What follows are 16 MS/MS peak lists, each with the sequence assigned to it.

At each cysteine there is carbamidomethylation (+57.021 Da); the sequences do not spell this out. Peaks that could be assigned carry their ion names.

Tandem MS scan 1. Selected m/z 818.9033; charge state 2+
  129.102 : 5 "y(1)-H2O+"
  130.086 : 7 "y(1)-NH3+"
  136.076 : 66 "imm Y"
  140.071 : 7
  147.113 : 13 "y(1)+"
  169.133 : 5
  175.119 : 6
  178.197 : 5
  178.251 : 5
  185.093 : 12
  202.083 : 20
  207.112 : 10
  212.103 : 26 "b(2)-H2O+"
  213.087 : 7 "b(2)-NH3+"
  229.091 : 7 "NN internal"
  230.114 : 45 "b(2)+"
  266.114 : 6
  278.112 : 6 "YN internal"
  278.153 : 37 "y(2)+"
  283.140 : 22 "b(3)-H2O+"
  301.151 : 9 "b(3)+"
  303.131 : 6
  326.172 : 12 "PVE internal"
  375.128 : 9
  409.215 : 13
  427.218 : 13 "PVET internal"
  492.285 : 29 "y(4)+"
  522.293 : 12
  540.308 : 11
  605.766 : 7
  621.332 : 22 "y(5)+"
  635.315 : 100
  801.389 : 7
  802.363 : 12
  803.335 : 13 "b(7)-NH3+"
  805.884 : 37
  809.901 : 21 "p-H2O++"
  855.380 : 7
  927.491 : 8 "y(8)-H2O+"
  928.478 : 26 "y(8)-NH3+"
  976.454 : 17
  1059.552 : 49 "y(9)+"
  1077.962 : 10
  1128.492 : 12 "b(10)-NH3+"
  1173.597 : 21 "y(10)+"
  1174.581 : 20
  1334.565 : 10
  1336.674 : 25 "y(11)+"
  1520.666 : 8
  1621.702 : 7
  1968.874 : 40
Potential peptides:
  QTAYNNQPVETLMK: very strong
Chemical formula: C70H113N19O24S | Backbone bonds with an ion: 8 of 13 | Stretches of unproven order: Q1-T2, N6-V9, T11-L12

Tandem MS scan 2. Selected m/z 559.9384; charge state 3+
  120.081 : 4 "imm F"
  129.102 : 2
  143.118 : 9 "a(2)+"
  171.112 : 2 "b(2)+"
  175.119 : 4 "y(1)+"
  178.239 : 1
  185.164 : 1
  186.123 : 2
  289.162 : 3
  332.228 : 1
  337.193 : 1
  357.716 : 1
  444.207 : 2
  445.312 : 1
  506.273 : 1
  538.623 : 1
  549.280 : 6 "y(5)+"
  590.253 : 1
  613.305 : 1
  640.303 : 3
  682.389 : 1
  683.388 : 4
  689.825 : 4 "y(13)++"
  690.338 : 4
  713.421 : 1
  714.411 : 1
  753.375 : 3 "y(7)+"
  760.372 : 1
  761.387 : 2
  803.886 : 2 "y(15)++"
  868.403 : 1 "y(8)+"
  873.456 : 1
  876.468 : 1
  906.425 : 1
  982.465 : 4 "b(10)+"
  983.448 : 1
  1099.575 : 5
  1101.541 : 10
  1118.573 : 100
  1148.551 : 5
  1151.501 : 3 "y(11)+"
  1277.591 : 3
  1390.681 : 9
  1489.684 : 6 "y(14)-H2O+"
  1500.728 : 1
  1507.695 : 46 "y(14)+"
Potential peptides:
  AVEARPADDGFGSMVR: very strong
Chemical formula: C70H112N22O24S | Backbone bonds with an ion: 9 of 15 | Stretches of unproven order: A4-R5, P6-D8, G12-V15

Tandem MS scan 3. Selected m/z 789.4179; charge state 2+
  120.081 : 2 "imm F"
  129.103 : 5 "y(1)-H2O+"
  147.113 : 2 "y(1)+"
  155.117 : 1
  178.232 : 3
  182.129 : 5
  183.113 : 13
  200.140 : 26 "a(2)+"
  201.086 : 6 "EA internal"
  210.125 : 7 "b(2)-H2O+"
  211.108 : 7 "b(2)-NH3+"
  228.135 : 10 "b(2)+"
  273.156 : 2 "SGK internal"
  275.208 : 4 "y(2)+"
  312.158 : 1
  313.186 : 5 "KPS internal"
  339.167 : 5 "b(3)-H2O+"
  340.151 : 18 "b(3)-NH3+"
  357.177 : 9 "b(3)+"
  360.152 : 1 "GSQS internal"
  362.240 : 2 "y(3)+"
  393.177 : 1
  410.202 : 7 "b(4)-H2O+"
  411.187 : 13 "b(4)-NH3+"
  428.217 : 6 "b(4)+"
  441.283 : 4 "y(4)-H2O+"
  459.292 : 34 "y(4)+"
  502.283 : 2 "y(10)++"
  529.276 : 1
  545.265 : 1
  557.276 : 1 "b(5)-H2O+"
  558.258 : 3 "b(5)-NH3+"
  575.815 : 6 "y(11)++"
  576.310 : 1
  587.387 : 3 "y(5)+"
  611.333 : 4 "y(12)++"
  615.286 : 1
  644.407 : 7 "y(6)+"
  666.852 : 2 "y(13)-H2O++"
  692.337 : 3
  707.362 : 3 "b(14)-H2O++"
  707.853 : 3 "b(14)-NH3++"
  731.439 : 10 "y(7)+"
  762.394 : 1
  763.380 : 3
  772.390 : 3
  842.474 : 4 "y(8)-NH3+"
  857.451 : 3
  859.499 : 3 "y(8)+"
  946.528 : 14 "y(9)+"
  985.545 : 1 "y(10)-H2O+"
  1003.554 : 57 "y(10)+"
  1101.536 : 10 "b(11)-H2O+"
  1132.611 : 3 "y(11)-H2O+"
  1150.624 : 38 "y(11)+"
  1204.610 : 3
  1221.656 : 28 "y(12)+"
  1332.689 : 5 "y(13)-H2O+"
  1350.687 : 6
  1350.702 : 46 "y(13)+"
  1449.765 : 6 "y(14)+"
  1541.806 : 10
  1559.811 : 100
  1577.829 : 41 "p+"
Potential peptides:
  QVEAFGSQSGKPSKK: very strong
Chemical formula: C68H112N20O23 | Backbone bonds with an ion: 14 of 14 | Stretches of unproven order: none

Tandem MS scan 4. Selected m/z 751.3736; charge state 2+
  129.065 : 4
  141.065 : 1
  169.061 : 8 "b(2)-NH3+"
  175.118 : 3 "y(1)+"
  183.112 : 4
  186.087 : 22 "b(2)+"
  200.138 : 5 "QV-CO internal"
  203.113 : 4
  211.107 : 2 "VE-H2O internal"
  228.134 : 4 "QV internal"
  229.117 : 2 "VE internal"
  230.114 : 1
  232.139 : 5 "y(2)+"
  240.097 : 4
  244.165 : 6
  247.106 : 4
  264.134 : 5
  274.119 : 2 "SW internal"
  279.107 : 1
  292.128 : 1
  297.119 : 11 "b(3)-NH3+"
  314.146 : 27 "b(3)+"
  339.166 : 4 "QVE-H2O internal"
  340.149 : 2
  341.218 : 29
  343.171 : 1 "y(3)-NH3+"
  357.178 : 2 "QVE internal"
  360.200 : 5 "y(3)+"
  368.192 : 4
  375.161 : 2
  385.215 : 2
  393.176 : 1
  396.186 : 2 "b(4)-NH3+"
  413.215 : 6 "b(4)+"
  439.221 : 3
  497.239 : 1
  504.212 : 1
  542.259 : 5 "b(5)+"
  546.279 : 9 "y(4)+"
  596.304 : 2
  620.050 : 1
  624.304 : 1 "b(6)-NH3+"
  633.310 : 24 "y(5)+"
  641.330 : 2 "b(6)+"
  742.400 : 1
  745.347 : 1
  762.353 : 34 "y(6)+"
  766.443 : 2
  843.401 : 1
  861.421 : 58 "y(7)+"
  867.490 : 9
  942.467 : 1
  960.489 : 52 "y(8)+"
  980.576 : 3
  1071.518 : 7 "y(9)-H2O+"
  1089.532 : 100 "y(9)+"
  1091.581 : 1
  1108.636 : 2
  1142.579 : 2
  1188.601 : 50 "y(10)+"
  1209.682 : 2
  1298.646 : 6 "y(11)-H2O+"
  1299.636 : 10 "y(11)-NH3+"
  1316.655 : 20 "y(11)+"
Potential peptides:
  GQQVEVVESWQGR: very strong
Chemical formula: C64H100N20O22 | Backbone bonds with an ion: 11 of 12 | Stretches of unproven order: G1-Q2

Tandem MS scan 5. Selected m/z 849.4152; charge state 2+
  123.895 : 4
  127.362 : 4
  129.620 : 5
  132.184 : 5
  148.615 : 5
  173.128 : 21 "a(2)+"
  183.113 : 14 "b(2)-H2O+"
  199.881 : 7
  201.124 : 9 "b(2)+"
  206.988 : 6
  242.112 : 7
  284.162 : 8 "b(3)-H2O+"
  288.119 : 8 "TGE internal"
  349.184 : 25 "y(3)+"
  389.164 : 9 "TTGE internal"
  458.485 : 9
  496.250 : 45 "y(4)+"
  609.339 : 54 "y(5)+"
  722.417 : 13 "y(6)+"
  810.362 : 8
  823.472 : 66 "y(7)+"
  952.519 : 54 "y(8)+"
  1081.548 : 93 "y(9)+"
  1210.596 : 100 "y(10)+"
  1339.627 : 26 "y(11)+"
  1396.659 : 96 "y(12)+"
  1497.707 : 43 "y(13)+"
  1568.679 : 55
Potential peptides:
  VTTGEEEETIIFSSR: very strong
Chemical formula: C72H116N18O29 | Backbone bonds with an ion: 11 of 14 | Stretches of unproven order: V1-T2, S13-R15

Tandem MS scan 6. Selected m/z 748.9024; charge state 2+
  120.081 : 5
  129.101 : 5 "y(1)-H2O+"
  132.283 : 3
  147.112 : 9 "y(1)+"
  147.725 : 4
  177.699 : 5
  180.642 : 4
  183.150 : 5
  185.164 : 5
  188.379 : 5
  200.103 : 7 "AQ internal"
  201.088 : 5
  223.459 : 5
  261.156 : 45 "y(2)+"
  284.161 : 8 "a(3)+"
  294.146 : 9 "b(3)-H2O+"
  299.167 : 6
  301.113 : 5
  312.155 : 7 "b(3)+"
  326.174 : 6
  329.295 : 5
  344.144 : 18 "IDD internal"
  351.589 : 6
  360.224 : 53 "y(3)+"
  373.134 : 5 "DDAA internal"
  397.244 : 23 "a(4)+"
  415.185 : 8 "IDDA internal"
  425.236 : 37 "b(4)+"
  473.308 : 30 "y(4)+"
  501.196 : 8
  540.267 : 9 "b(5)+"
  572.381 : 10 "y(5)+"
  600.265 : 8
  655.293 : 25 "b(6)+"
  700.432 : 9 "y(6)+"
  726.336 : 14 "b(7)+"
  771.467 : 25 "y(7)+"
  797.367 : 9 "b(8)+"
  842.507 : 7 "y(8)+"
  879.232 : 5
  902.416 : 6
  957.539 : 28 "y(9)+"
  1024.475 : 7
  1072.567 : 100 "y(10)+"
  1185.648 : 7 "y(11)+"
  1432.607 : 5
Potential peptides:
  [Gln->pyro-Glu]-QSIIDDAAQVIVNK: very strong
Chemical formula: C65H109N17O23 | Backbone bonds with an ion: 11 of 13 | Stretches of unproven order: Q1-I3

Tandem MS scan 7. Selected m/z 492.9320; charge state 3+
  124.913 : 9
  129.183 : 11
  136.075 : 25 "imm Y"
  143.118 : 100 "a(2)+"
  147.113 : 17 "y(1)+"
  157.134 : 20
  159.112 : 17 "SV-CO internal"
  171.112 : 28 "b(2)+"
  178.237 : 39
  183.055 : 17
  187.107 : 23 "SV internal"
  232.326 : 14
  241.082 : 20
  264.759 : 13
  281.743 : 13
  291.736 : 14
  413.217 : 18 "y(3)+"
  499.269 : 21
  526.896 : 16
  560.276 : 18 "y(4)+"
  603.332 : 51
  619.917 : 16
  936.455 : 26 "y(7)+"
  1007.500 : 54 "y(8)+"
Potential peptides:
  GLSVIAYNVFHEK: very strong
Chemical formula: C69H105N17O19 | Backbone bonds with an ion: 6 of 12 | Stretches of unproven order: G1-L2, S3-I5, Y7-V9, H11-E12

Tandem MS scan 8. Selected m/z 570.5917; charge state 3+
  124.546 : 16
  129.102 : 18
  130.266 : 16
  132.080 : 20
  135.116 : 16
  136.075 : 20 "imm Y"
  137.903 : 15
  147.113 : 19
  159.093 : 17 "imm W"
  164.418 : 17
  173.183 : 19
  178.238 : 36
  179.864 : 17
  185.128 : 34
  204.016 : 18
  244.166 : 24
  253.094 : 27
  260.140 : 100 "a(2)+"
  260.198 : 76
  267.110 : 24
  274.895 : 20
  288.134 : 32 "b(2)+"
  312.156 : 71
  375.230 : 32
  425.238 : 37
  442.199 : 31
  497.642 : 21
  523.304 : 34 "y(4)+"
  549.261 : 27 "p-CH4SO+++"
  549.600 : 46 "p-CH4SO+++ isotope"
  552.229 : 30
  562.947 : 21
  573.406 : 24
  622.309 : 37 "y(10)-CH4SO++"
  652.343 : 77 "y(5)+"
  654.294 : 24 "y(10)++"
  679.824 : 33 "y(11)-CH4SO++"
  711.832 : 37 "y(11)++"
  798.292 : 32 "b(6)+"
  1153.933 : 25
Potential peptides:
  TWDHEELM[Oxidation]EGYKR: strong
Chemical formula: C74H108N20O25S | Backbone bonds with an ion: 5 of 12 | Stretches of unproven order: T1-W2, H4-E6, L7-M8, G10-R13

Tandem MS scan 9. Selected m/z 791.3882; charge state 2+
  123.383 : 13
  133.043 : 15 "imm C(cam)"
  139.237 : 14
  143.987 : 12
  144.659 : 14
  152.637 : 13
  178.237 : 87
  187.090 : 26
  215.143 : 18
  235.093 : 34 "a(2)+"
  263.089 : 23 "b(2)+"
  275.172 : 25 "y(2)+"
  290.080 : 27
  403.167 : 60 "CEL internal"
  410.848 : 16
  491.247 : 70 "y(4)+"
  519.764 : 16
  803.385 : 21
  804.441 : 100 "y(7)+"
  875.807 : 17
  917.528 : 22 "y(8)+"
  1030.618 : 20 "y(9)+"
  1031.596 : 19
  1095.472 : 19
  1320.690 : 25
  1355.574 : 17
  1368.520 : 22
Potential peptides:
  MMCELISLISEQK: very strong
Chemical formula: C66H116N16O22S3 | Backbone bonds with an ion: 6 of 12 | Stretches of unproven order: C3-E4, S7-I9, S10-E11, Q12-K13

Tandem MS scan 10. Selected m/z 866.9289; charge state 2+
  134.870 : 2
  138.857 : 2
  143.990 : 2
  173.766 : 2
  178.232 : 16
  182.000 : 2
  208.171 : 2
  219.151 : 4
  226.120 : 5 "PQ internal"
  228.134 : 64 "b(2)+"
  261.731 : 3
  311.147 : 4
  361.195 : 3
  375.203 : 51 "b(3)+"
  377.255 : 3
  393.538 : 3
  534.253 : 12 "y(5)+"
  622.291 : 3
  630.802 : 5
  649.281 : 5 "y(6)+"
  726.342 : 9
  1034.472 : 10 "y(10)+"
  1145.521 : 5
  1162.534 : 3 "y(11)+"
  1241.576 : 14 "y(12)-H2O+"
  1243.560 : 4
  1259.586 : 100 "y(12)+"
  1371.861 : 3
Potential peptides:
  INFVPQGNTIDTGNDK: strong
Chemical formula: C74H117N21O27 | Backbone bonds with an ion: 7 of 15 | Stretches of unproven order: I1-N2, G7-I10, T12-K16

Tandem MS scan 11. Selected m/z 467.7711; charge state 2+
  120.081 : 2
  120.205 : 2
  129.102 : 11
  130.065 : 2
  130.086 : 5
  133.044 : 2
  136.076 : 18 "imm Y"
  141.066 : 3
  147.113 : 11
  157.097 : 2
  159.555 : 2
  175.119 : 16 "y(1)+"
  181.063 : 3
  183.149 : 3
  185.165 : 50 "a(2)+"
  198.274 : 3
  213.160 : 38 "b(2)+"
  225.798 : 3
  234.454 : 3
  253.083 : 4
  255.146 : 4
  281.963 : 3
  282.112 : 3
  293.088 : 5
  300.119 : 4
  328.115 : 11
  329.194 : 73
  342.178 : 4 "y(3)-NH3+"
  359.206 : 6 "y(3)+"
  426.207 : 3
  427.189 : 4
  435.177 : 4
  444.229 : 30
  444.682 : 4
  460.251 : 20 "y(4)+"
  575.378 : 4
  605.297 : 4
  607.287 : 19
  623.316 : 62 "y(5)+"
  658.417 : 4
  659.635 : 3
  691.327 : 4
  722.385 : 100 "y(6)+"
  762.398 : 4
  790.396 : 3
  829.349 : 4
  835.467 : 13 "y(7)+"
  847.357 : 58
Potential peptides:
  VLVYTPSR: very strong
Chemical formula: C43H71N11O12 | Backbone bonds with an ion: 6 of 7 | Stretches of unproven order: P6-S7

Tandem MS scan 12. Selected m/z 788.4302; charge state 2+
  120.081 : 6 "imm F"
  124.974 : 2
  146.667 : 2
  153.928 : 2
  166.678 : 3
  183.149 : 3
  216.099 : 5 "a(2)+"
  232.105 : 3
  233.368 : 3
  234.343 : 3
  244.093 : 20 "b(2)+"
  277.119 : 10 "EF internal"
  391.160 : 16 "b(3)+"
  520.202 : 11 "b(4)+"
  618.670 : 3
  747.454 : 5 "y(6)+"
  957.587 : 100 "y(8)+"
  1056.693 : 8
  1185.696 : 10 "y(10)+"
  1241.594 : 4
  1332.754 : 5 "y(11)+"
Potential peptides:
  NEFEVPIIAQFIR: strong
Chemical formula: C74H114N18O20 | Backbone bonds with an ion: 5 of 12 | Stretches of unproven order: N1-E2, P6-I7, I8-R13

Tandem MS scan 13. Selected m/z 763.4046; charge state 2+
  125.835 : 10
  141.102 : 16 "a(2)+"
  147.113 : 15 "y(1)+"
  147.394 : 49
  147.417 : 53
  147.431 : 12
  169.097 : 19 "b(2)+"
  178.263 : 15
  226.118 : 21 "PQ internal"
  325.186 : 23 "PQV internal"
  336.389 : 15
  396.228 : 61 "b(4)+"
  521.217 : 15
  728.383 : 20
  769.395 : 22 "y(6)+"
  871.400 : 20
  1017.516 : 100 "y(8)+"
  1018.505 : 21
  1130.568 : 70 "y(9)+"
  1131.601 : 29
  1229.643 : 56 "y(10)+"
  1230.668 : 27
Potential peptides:
  APQVITFHNEEIK: very strong
Chemical formula: C69H108N18O21 | Backbone bonds with an ion: 6 of 12 | Stretches of unproven order: A1-P2, T6-F7, H8-I12

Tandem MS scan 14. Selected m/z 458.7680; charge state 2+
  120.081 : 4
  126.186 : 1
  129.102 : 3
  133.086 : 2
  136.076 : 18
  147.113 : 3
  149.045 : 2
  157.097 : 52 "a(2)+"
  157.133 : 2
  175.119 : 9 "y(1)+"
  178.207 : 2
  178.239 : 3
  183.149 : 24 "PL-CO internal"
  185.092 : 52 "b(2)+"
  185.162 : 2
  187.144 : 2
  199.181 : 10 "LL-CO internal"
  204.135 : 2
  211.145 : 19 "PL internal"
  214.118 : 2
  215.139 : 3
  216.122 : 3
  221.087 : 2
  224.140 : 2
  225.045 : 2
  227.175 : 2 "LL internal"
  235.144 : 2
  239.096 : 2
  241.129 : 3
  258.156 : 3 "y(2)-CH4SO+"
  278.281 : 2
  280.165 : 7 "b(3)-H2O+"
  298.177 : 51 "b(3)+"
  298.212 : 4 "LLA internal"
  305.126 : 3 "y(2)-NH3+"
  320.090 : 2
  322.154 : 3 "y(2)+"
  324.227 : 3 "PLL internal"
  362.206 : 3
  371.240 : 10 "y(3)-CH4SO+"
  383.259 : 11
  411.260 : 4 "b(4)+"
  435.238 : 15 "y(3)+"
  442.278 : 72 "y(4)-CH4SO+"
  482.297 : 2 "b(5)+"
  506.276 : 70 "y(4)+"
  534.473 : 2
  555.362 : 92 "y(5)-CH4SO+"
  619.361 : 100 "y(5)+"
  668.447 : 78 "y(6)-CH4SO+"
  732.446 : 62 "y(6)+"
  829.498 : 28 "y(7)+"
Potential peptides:
  SPLLAIM[Oxidation]R: very strong
Chemical formula: C40H73N11O11S | Backbone bonds with an ion: 7 of 7 | Stretches of unproven order: none

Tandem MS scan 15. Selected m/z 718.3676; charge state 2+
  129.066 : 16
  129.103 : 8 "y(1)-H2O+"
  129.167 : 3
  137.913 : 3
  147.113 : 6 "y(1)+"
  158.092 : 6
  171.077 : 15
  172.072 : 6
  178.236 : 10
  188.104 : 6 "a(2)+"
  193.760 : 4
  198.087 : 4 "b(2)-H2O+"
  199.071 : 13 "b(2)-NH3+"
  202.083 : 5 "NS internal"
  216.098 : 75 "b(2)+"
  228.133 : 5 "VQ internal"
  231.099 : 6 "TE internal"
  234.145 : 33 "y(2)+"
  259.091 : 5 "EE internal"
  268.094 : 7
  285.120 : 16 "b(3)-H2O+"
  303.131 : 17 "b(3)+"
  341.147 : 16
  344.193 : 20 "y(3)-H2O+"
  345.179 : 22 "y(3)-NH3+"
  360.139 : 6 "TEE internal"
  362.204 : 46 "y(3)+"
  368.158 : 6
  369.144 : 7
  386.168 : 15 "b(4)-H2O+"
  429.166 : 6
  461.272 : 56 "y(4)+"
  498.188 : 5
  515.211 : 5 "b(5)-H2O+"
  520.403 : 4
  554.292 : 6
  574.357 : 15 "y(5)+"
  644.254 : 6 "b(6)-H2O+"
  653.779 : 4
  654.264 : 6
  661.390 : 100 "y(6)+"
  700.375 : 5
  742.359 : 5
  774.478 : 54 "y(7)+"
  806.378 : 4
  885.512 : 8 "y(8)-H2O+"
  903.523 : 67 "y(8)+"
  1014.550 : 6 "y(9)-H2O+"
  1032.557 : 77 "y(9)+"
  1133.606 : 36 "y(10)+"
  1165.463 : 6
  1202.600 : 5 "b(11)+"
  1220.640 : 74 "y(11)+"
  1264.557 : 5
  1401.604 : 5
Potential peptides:
  TNSTEEISIVQSK: very strong
Chemical formula: C59H102N16O25 | Backbone bonds with an ion: 11 of 12 | Stretches of unproven order: T1-N2

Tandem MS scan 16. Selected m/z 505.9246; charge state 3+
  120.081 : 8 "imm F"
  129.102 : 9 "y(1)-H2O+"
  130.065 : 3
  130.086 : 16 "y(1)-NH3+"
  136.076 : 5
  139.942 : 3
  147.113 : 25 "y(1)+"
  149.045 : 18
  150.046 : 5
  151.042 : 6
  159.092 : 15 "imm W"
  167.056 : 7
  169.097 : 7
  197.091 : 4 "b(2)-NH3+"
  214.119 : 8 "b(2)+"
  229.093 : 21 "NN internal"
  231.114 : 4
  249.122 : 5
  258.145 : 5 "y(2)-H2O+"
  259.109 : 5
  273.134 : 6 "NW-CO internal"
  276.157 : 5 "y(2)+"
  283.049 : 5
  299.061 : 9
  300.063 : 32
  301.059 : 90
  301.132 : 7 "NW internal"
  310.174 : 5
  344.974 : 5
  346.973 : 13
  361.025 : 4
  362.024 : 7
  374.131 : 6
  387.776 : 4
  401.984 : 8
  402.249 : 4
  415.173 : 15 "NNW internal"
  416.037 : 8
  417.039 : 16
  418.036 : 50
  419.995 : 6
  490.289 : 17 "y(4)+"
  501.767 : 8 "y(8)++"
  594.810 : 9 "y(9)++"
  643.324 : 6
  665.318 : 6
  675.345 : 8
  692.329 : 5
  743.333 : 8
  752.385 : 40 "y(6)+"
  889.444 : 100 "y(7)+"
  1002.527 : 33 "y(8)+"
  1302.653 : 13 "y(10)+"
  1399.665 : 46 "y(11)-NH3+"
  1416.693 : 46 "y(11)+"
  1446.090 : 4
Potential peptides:
  VNNWLHFDTLEK: very strong
Chemical formula: C70H102N18O20 | Backbone bonds with an ion: 9 of 11 | Stretches of unproven order: F7-D8, T9-L10

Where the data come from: The study covers Spodoptera frugiperda and Trichoplusia ni. Proteolytic enzyme: trypsin. These are deconvoluted peaks, so an ion of higher charge, the precursor included, can appear at its 1+ m/z.